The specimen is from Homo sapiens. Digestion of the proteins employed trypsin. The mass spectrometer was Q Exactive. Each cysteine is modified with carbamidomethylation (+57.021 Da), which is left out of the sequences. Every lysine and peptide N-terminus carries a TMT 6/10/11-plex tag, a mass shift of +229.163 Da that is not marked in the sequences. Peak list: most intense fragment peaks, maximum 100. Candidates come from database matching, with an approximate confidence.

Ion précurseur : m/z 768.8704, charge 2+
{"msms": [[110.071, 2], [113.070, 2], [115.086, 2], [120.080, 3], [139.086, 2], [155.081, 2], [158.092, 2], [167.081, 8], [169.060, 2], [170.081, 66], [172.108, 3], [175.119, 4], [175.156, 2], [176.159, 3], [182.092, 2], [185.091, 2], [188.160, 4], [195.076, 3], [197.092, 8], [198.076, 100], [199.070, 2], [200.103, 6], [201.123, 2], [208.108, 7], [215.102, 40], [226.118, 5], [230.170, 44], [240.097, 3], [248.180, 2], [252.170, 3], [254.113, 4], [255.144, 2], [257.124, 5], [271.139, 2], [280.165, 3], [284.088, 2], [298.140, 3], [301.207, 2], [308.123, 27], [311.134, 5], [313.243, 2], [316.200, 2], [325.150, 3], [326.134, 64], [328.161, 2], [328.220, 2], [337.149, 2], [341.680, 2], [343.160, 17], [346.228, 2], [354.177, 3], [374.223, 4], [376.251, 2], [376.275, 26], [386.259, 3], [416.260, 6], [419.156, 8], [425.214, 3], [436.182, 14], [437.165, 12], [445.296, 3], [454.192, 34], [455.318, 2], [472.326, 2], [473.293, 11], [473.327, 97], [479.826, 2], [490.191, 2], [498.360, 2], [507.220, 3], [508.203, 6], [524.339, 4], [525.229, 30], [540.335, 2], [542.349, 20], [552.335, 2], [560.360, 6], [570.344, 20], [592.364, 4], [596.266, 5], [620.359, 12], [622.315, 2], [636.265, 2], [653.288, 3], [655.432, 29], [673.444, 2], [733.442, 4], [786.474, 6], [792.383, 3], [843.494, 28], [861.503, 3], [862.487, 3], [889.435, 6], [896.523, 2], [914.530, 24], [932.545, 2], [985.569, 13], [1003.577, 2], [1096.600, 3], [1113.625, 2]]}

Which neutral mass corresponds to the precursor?
Evaluating 2 × (m/z − 1.00728) gives 1535.726 Da.

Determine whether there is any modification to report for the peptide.
Yes. Mods: phosphorylation on S3 and phosphorylation on S5.

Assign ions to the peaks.
120.08 = F immonium | 230.17 = whole tag | 301.21 = b1 | 376.28 = y1 | 455.32 = y2-H2O | 473.33 = y2 | 507.22 = b3-H2O | 525.23 = b3 | 653.29 = b4 | 786.47 = y5-H3PO4 | 914.53 = y6-H3PO4

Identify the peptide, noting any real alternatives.
AGS[Phospho]QS[Phospho]FPPK
Chance of being right: 90%
Could also be: -